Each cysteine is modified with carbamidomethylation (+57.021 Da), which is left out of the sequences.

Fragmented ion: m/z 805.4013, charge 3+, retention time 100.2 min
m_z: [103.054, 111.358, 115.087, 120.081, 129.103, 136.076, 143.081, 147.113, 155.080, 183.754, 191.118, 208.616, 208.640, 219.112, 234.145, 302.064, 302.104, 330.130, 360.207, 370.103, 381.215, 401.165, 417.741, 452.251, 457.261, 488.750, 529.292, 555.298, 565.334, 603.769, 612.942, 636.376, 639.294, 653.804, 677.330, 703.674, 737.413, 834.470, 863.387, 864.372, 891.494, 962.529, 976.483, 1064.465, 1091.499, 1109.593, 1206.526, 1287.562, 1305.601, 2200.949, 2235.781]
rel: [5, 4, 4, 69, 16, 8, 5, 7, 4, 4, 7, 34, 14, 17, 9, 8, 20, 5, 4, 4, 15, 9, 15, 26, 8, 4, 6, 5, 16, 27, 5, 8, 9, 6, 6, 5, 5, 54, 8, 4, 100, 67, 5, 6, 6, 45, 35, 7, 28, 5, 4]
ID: AADKAGYEGLDDVFAGPTAIAFSK [confident]
Mods: none
Molecular formula: C109H164N26O36
Precursor error: +0.8 ppm
Matched intensity: 81%
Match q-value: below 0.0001
From protein: Large ribosomal subunit protein uL10 (rplJ, A0A3Q8CLE1)
Protein positions: 64-87
Matched peaks: y9 891.49, imm(F) 120.08, y10 962.53, y8 834.47, y11 1109.59, b12 1206.53, b13 1305.60, b12^2 603.77, y4 452.25, internal FA 219.11, y1-18 129.10, y5 565.33, y8^2 417.74, y3 381.22, y2 234.15, internal GLDD 401.17, b9 863.39, y6 636.38, imm(Y) 136.08, internal FA-28 191.12, y1 147.11, b13-18 1287.56, b11 1091.50, b7 677.33, y7 737.41, internal DDV 330.13, y11^2 555.30, b2 143.08, b10 976.48, y7-18^2 360.21, a2 115.09, internal GP 155.08

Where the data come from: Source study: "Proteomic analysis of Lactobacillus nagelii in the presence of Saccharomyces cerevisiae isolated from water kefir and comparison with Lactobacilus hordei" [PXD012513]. Label-free proteomics of water kefir lactic acid bacteria (Lactobacillus nagelii and Lactobacillus hordei) grown alone or in co-culture with Saccharomyces cerevisiae, to predict metabolic exchange between bacteria and yeast. Cultures were grown in water kefir medium for 10 h in triplicate; this dataset holds a single-culture L. hordei run. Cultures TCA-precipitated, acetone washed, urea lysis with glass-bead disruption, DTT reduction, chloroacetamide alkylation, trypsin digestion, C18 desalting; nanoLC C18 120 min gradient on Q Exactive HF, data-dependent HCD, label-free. Sample conditions: organism: Liquorilactobacillus hordei; strain: TMW 1.1822; material: whole culture cells; treatment: none (single culture); time: 10 hour; medium: water kefir medium. The proteins underwent trypsin digestion. Peptides were fragmented with HCD and the spectra were recorded on Q Exactive HF.